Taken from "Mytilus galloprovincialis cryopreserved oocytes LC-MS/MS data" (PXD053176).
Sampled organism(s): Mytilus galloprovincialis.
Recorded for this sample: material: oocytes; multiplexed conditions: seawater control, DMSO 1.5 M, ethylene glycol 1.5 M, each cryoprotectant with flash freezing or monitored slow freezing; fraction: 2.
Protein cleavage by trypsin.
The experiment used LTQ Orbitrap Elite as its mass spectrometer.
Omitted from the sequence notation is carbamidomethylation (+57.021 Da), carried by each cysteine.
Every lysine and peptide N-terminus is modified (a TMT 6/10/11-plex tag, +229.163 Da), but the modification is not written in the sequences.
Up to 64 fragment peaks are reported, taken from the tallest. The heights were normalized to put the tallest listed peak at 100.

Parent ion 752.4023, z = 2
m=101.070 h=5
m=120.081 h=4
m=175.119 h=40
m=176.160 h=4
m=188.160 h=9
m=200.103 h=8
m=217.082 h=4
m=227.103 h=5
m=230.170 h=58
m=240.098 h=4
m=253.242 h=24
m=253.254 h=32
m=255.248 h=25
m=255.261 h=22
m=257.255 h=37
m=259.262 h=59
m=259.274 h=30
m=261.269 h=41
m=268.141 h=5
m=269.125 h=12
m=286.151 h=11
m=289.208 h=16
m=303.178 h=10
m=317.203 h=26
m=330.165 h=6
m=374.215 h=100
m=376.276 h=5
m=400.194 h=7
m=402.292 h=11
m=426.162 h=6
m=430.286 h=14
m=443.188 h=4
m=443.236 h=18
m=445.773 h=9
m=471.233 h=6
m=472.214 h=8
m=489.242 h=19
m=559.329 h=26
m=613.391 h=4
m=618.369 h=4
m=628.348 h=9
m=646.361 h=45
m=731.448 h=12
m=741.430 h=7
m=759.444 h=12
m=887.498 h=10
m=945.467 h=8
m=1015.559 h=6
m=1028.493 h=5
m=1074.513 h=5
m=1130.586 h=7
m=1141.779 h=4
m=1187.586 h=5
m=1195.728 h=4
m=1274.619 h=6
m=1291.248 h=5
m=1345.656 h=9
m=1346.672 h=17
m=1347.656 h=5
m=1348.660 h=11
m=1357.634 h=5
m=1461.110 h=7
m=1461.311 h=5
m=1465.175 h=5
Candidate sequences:
1. SIESIQQN[Deamidated]AQR [99%]
Elemental formula: C59[13C]4H107N18[15N]O23
Calculated monoisotopic mass: 1502.7892 Da
From protein: 60S ribosomal protein L13 (MGAL_10B004683, A0A8B6C827)
Protein positions: 106-116
Organism: Mytilus galloprovincialis
Fragment annotation: 175.119 -> y1; 303.178 -> y2; 374.215 -> y3; 489.242 -> y4; 945.467 -> y8; 1074.513 -> y9; 317.203 -> b1; 430.286 -> b2; 559.329 -> b3; 646.361 -> b4; 759.444 -> b5; 887.498 -> b6; 1015.559 -> b7; 1130.586 -> b8; 286.151 -> y2-NH3; 471.233 -> y4-H2O; 472.214 -> y4-NH3; 628.348 -> b4-H2O; 741.430 -> b5-H2O; 289.208 -> a1; 402.292 -> a2; 618.369 -> a4; 731.448 -> a5; 200.103 -> int. AQ; 217.082 -> int. ES; 330.165 -> int. IES; 443.188 -> int. QQN[Deamidated]A; 101.070 -> immonium Q; 230.170 -> tag ion